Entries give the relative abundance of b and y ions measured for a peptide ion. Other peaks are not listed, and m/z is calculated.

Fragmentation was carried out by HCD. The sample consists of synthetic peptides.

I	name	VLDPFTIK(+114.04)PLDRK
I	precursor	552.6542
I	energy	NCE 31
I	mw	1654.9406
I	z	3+
M/Z	Abund (%)	label
664.89	100	y10++
722.40	58	y11++
628.38	50	y5
213.16	22	b2
870.52	21	y6
328.19	18	b3
542.83	16	y8++
616.36	16	y9++
778.94	16	y12++
1084.65	15	y8
983.60	11	y7
303.21	9	y2
435.76	5	y6++
147.11	4	y1
1231.72	4	y9
492.30	3	y7++
314.69	2	y5++
418.24	2	y3
531.32	1	y4
//

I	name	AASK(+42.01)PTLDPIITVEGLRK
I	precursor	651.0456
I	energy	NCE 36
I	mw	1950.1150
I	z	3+
M/Z	Abund (%)	label
1125.70	100	y10
802.48	55	y7
915.56	40	y8
776.46	29	y14++
563.35	24	y10++
1240.73	23	y11
602.36	20	y5
473.32	19	y4
701.43	17	y6
143.08	14	b2
1353.81	13	y12
1028.65	11	y9
826.43	8	b8
620.87	6	y11++
400.22	5	b4
677.41	5	y12++
1454.86	5	y13
303.21	4	y2
458.28	4	y8++
147.11	3	y1
230.11	3	b3
401.74	3	y7++
727.93	3	y13++
1036.57	3	b10
1551.91	2	y14
351.22	1	y6++
462.25	1	b9++
675.39	1	b13++
711.40	1	b7
//

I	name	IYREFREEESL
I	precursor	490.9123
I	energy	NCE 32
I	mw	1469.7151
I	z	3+
M/Z	Abund (%)	label
626.80	100	b9++
670.32	82	b10++
562.28	36	b8++
132.10	35	y1
219.13	14	y2
679.32	7	y10++
497.76	5	b7++
433.24	4	b6++
597.79	2	y9++
277.15	1	b2
//

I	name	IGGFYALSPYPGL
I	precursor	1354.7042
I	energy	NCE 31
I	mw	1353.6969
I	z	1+
M/Z	Abund (%)	label
286.18	100	y3
609.30	20	b6
633.32	16	y6
546.29	15	y5
449.24	11	y4
809.42	4	b8
1069.54	4	b10
375.20	3	b4
722.39	3	b7
906.47	3	b9
228.13	2	b3
538.27	2	b5
746.41	2	y7
//

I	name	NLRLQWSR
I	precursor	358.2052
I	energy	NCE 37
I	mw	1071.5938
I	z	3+
M/Z	Abund (%)	label
175.12	100	y1
262.15	96	y2
448.23	81	y3
689.37	30	y5
576.29	27	y4
423.24	22	y6++
479.78	16	y7++
384.24	9	b3
//

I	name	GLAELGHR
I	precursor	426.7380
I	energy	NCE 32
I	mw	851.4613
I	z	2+
M/Z	Abund (%)	label
682.36	100	y6
482.28	63	y4
611.33	48	y5
369.20	43	y3
171.11	39	b2
175.12	20	y1
242.15	16	b3
341.69	12	y6++
312.18	6	y2
371.19	6	b4
241.65	4	y4++
306.17	2	y5++
398.23	1	y7++
//

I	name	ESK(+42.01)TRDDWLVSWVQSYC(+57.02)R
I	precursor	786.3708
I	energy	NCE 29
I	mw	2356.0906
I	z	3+
M/Z	Abund (%)	label
713.30	100	y5
812.37	88	y6
1085.48	67	y8
585.24	54	y4
998.45	38	y7
1173.55	33	b9
1060.47	29	b8
1184.55	21	y9
1272.62	20	b10
587.28	19	b9++
874.39	19	b7
1359.65	15	b11
498.21	13	y3
530.74	11	b8++
636.81	11	b10++
175.12	10	y1
335.15	4	y2
488.24	4	b4
499.73	4	y7++
//

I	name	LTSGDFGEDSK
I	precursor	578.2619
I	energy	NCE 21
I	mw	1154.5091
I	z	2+
M/Z	Abund (%)	label
941.38	100	y9
215.14	61	b2
1042.43	16	y10
521.72	14	y10++
854.35	12	y8
471.20	11	y9++
234.14	9	y2
535.24	9	y5
682.30	9	y6
474.22	5	b5
797.33	5	y7
349.17	4	y3
922.38	4	b9
621.29	2	b6
//

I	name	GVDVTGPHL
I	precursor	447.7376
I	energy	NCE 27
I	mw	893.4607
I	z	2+
M/Z	Abund (%)	label
738.38	100	y7
524.28	61	y5
272.12	35	b3
157.10	28	b2
623.35	22	y6
423.24	21	y4
366.21	10	y3
269.16	5	y2
371.19	3	b4
472.24	2	b5
//

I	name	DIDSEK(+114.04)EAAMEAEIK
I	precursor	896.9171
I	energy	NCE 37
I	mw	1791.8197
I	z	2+
M/Z	Abund (%)	label
991.48	100	y9
862.43	97	y8
260.20	94	y2
147.11	92	y1
229.12	91	b2
791.40	71	y7
460.28	64	y4
720.36	64	y6
344.15	52	b3
589.32	49	y5
1233.61	39	y10
389.24	30	y3
431.18	13	b4
1449.69	8	y12
//